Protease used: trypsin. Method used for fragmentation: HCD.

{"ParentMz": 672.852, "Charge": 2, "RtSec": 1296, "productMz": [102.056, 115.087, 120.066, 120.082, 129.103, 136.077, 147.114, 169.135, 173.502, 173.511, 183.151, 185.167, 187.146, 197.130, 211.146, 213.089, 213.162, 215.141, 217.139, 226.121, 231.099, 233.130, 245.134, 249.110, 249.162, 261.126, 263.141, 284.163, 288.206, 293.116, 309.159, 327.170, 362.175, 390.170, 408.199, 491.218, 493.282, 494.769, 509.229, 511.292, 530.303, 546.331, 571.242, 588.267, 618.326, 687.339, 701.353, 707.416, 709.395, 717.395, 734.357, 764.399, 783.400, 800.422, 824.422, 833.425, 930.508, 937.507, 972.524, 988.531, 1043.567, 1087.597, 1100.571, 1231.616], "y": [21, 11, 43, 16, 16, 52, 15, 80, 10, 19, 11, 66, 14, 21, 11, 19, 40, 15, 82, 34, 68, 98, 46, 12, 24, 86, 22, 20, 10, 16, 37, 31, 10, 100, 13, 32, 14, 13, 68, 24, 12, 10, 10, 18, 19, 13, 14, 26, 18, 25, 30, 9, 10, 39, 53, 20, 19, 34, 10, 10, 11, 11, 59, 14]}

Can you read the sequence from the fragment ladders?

The precursor at m/z 672.852, charge 2+, has a neutral mass of 1343.689 Da.

y ions: C-terminus first, starting mass water plus a proton (19.018):
y1 147.114: +128.096 = K
y ion 546.331: +399.217 = an unassigned stretch
y ion 709.395: +163.064 = Y
y ion 824.422: +115.027 = D
y ion 937.507: +113.085 = L/I
y ion 1100.571: +163.064 = Y
y ion 1231.616: +131.045 = M
End of the y ladder to MH+: 113.08 = L/I

Take a proton (1.007) as the start and read the b series from the N-terminus:
b2 245.134: +244.127 = maybe F + P, or L/I + M; order not shown
b3 408.199: +163.065 = Y

Partial sequence: LMYLDY[399.217 Da]K. Read L as L or I.

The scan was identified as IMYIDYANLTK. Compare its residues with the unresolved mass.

ANLT weighs 399.212, for the gap of 399.217.
The whole peptide comes to 1343.680 Da, against 1343.689 measured.

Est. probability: 99%
Peak assignments: 129.10 y1-H2O | 136.08 imm Y | 147.11 y1 | 217.14 a2 | 245.13 b2 | 408.20 b3 | 546.33 y5 | 709.40 y6 | 824.42 y7 | 937.51 y8 | 1100.57 y9 | 1231.62 y10